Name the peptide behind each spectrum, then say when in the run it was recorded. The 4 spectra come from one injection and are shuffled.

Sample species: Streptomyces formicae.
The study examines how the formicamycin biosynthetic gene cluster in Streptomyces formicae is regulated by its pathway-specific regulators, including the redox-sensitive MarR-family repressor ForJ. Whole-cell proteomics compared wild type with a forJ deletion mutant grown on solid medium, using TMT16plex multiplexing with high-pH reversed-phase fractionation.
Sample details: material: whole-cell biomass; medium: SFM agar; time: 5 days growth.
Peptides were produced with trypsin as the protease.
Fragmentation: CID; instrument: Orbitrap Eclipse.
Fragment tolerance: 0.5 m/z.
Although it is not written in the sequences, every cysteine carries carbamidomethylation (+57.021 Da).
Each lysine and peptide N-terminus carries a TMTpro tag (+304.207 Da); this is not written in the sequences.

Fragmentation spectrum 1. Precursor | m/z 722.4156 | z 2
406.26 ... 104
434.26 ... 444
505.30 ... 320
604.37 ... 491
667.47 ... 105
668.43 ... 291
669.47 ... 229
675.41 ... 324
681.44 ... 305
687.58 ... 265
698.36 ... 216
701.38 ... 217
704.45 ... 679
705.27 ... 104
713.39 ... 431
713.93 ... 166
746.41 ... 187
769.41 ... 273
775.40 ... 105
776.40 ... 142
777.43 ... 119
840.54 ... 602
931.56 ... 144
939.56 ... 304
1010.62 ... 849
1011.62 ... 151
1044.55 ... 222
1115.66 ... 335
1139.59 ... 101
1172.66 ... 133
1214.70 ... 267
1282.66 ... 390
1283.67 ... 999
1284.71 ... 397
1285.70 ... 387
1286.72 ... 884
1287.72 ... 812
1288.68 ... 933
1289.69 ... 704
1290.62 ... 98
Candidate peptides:
- EAVAAGQLAGPR - 99%
Marked peaks: y(7) at 698.36 | y(8) at 769.41 | y(9) at 840.54 | y(10) at 939.56 | y(11) at 1010.62 | b(1) at 434.26 | b(2) at 505.30 | b(3) at 604.37 | b(4) at 675.41 | b(5) at 746.41 | b(7) at 931.56 | b(8) at 1044.55 | b(9) at 1115.66 | b(10) at 1172.66 | a(1) at 406.26 | prec-H2O²⁺ at 713.39 | y(11)+i at 1011.62
tR = 52.4 min

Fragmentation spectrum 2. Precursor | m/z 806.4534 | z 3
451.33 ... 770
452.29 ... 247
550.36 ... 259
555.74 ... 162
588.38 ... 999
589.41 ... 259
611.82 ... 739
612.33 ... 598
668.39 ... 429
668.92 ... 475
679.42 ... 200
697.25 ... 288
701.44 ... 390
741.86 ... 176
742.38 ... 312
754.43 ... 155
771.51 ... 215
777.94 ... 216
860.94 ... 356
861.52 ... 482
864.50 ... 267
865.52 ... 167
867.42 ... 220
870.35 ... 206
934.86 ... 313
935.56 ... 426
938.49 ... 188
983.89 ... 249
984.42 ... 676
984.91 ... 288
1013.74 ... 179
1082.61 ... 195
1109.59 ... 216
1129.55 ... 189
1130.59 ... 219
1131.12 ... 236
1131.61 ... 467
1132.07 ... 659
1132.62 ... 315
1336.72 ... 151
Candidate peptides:
- NYDGLGGQLLFAYLHK - 99%
Marked peaks: y(1) at 451.33 | y(2) at 588.38 | y(3) at 701.44 | y(4) at 864.50 | y(5) at 935.56 | y(6) at 1082.61 | y(13)²⁺ at 860.94 | b(3) at 697.25 | b(4) at 754.43 | b(5) at 867.42 | b(8) at 1109.59 | b(9)²⁺ at 611.82 | b(10)²⁺ at 668.39 | b(11)²⁺ at 742.38 | b(15)²⁺ at 984.42 | b(8)²⁺ or y(12)³⁺ at 555.74 | y(1)+i at 452.29 | y(2)+i at 589.41 | y(4)+i at 865.52
tR = 96.6 min

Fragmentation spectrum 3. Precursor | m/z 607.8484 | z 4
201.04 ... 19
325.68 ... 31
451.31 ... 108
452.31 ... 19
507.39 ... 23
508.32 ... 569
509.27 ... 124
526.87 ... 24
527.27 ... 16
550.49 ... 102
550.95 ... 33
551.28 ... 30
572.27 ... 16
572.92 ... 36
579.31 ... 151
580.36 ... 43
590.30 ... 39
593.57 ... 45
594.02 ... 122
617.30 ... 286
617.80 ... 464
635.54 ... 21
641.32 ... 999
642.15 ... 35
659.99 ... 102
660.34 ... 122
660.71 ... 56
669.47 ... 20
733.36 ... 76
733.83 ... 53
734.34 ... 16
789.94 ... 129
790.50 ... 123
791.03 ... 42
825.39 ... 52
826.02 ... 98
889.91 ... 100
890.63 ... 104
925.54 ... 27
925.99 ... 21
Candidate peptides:
- TVEGPLDHALGALAEAAGK - 99%
Marked peaks: y(1) at 451.31 | y(2) at 508.32 | y(3) at 579.31 | y(4)²⁺ at 325.68 | b(12)²⁺ at 733.36 | b(13)²⁺ at 789.94 | b(14)²⁺ at 825.39 | b(15)²⁺ at 889.91 | b(16)²⁺ at 925.54 | y(10)-H2O²⁺ at 594.02 | b(10)-H2O²⁺ at 660.34 | y(1)+i at 452.31 | y(2)+i at 509.27 | y(3)+i at 580.36
tR = 96.4 min

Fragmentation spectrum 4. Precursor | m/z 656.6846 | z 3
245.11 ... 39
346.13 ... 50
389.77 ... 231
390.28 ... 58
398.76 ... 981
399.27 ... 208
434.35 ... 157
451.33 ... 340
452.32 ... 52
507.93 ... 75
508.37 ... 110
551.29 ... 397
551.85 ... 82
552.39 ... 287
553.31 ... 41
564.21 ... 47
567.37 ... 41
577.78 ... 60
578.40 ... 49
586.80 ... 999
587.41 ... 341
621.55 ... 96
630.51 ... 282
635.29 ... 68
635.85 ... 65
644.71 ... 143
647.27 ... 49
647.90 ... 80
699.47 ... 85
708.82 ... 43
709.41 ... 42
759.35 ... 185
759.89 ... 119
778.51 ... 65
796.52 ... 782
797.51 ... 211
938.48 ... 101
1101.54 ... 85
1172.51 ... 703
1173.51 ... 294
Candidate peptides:
- VCTTGDYAPFTK - 99%
Marked peaks: y(1) at 451.33 | y(2) at 552.39 | y(3) at 699.47 | y(4) at 796.52 | y(4)²⁺ at 398.76 | b(6) at 938.48 | b(7) at 1101.54 | b(7)²⁺ at 551.29 | b(8) at 1172.51 | b(8)²⁺ at 586.80 | b(9)²⁺ at 635.29 | b(10)²⁺ at 708.82 | b(11)²⁺ at 759.35 | y(4)-H2O at 778.51 | b(8)-H2O²⁺ at 577.78 | y(1)-NH3 or y(5)²⁺ at 434.35 | y(1)+i at 452.32 | y(2)+i at 553.31 | y(4)+i at 797.51 | b(8)+i at 1173.51
tR = 69.8 min